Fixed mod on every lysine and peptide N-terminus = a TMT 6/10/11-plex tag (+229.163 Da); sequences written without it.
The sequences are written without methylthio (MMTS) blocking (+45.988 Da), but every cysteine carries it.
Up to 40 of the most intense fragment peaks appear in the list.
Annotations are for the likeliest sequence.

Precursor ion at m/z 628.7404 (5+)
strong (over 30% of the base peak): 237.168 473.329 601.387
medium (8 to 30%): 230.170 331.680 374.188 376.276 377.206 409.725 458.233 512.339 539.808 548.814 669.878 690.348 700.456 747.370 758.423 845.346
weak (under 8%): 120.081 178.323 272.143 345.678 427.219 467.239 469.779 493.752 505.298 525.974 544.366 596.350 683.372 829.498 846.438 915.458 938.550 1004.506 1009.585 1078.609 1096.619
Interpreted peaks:
- imm(F), 120.08
- tag ion, 230.17
- y2^2+, 237.17
- y1, 376.28
- b1, 377.21
- internal PSLE, 427.22
- y2, 473.33
- internal PGK, 512.34
- y3, 544.37
- y4, 601.39
- b4-98, 690.35
- y5, 700.46
- b5-98, 747.37
- b11-98^2+, 758.42
- y6, 829.50
- b5, 845.35
- b6-98, 846.44
- b8-98, 1004.51
Possible identities:
  M[Oxidation]PS[Phospho]FGVSAPGKPSLEASLEVGAPK (almost certain)
Modifications: oxidation on M1 and phosphorylation on S3; Formula: C129[13C]12H231N29[15N]3O43PS; Backbone bonds with an ion: 8 of 23; Protein match: AHNAK nucleoprotein 2 (Ahnak2, A0A7N9VR94); Observed mass: 3138.666 Da

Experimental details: The sample was taken from Mus musculus. Digest: trypsin. Measured on Orbitrap Fusion Lumos.